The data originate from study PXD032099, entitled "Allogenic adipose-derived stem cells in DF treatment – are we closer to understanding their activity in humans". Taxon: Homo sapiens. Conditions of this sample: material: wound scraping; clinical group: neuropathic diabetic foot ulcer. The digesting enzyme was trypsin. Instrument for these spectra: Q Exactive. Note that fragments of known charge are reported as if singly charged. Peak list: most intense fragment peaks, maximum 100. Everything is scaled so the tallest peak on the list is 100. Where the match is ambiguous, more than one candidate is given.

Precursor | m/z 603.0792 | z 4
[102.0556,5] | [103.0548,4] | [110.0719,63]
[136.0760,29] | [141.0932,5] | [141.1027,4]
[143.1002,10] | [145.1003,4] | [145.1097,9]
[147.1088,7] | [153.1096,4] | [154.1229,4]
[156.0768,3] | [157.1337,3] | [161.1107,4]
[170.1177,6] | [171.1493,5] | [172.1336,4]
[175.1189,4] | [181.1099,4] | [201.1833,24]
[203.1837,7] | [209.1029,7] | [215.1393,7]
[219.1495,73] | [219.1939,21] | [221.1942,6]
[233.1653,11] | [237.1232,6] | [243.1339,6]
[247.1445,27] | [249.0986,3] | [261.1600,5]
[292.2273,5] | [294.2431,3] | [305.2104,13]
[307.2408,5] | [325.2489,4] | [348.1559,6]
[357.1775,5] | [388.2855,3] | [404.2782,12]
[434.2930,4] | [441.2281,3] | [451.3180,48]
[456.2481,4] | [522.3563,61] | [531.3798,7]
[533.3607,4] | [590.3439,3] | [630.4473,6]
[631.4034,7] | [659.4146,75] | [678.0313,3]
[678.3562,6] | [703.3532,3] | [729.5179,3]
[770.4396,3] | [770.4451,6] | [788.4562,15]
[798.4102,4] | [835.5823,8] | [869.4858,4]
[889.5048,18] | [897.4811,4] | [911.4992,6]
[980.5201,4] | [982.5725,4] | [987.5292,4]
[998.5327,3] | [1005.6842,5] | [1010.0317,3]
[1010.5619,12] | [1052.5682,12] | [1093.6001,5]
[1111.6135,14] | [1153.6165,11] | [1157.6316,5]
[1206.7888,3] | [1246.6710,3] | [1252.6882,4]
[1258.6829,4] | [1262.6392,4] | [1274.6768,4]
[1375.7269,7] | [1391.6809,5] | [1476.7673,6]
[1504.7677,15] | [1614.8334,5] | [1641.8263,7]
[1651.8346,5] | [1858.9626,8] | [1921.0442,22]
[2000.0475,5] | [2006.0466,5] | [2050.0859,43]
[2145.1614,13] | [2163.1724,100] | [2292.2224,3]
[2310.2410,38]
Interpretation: VFLENVIRDAVTYTEHAK[iTRAQ8plex]
Conf.: 0.99
Other possibilities: none close
PTMs: an iTRAQ 8-plex tag on K18
Calculated mass: 2408.3007 Da
Precursor error: -5.4 ppm
Share of listed intensity explained: 65%
Protein match: Histone H4 (H4C1, P62805)
Position in protein: 61-78
Fragment ions: 102.0556 is immonium E | 110.0719 is immonium H | 136.0760 is immonium Y | 181.1099 is int(HA-CO) | 209.1029 is int(HA) | 215.1393 is int(LE-CO) | 219.1495 is a2 | 233.1653 is int(FL-CO) | 243.1339 is int(LE) | 247.1445 is b2 | 261.1600 is int(FL) | 305.2104 is whole tag | 357.1775 is int(LEN) | 434.2930 is y1-NH3 | 451.3180 is y1 | 456.2481 is int(LENV) | 522.3563 is y2 | 659.4146 is y3 | 770.4451 is y4-H2O | 788.4562 is y4 | 889.5048 is y5 | 1052.5682 is y6 | 1153.6165 is y7 | 1157.6316 is b10 | 1252.6882 is y8 | 1921.0442 is y14 | 2050.0859 is y15 | 2145.1614 is y16-H2O | 2163.1724 is y16 | 2292.2224 is y17-H2O | 2310.2410 is y17